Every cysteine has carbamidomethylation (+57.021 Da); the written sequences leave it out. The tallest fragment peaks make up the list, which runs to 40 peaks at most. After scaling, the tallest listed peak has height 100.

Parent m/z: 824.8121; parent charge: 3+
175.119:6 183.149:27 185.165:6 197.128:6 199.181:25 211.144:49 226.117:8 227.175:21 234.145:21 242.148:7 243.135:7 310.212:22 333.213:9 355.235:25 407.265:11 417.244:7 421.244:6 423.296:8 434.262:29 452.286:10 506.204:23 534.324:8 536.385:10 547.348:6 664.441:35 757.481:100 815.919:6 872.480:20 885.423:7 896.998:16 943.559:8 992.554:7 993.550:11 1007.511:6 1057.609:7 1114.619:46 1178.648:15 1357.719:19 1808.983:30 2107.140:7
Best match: LLQPLVPILQNEGNWPLLTVSK, 99%
Formula: C116H190N28O31 | Monoisotopic mass: 2471.4152 Da | Precursor error: -0.3 ppm | Share of listed intensity explained: 76% | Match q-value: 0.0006 | Measured neutral mass: 2471.414 Da | Order not shown by the fragments: L5-V6, P7-Q10, N11-E12, P16-L17, S21-K22
Marked peaks: 183.149 is internal PL-28, 197.128 is internal VP, 199.181 is a2, 211.144 is internal PL, 226.117 is internal QP, 227.175 is b2, 234.145 is y2, 242.148 is internal LQ, 310.212 is internal PLV, 333.213 is y3, 355.235 is b3, 407.265 is internal PLVP, 423.296 is internal LVPI, 434.262 is y4, 452.286 is b4, 547.348 is y5, 664.441 is b6, 757.481 is y7, 943.559 is y8, 1057.609 is y9, 1114.619 is y10, 1357.719 is y12, 1808.983 is y16

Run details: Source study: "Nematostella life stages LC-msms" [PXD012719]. Species of origin: Nematostella vectensis. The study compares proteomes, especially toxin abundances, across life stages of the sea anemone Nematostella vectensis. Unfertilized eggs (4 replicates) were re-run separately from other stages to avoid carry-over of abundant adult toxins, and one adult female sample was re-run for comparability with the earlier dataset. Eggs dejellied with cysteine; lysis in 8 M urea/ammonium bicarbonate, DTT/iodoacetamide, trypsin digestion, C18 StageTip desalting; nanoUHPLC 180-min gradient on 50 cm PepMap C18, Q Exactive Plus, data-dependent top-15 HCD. Peptides were generated by digestion with trypsin. Multiply charged fragments may be listed at their singly charged m/z, since the data were charge-deconvoluted.